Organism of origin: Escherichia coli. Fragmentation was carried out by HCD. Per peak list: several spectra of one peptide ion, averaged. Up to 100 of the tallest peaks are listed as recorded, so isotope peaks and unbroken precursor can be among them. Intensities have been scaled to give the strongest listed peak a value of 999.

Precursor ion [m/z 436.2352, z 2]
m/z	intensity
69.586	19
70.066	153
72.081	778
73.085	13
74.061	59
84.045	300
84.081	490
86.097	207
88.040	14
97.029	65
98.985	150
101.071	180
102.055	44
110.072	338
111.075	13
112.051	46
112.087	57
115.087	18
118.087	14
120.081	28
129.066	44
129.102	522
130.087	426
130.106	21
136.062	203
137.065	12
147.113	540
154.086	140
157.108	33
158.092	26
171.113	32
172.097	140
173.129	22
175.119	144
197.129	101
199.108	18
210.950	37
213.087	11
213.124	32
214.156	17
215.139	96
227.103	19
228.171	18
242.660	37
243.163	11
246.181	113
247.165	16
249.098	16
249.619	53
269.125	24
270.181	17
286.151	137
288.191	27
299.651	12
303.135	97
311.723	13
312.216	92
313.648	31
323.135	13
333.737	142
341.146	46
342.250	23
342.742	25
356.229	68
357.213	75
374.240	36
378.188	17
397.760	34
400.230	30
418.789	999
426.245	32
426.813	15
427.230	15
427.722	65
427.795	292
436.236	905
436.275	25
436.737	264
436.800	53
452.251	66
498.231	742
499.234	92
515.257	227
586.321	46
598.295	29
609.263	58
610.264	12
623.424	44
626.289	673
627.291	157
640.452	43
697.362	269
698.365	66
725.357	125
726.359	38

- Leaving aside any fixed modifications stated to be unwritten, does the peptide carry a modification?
  Nope.

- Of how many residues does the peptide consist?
  Peptide length = 7 residues.

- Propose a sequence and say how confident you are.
  REPDQVK
How sure: strong
Runners-up: n/a

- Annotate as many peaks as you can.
  y_1 = 147.11 | y_2 = 246.18 | y_3 = 374.24 | y_5 = 586.32 | b_2 = 286.15 | b_4 = 498.23 | b_4^2 = 249.62 | b_5 = 626.29 | b_5^2 = 313.65 | b_6 = 725.36 | y_1-H2O = 129.10 | y_1-NH3 = 130.09 | y_2-H2O = 228.17 | y_3-H2O = 356.23 | y_3-NH3 = 357.21 | b_2-NH3 = 269.13 | b_5-NH3 = 609.26 | a_5 = 598.30 | a_6 = 697.36 | prec-H2O^2 = 427.23 | prec-NH3^2 = 427.72 | prec^2 = 436.24 | int. EP-CO = 199.11 | int. PD = 213.09 | int. EP = 227.10 | int. PDQ = 341.15 | immonium P = 70.07 | immonium V = 72.08 | immonium E-H2O = 84.05 | immonium K-NH3 = 84.08 | immonium D = 88.04 | immonium Q = 101.07 | immonium E = 102.06 | immonium R-NH3 = 112.09 | immonium V+i = 73.09 | y_1-H2O+i = 130.11 | prec^2+i = 436.74 | b_4+i = 499.23 | b_5-NH3+i = 610.26 | b_5+i = 627.29 | a_6+i = 698.37 | b_6+i = 726.36

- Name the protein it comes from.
  Chorismate synthase (aroC, P12008), residues 60 to 66.

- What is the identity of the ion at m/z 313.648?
  You are looking at b_5^2 at m/z 313.648, which corresponds to the first 5 residues (REPDQ), charge 2+.

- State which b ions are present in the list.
  b2, b4, b5 and b6.

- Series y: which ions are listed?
  y1, y2, y3 and y5.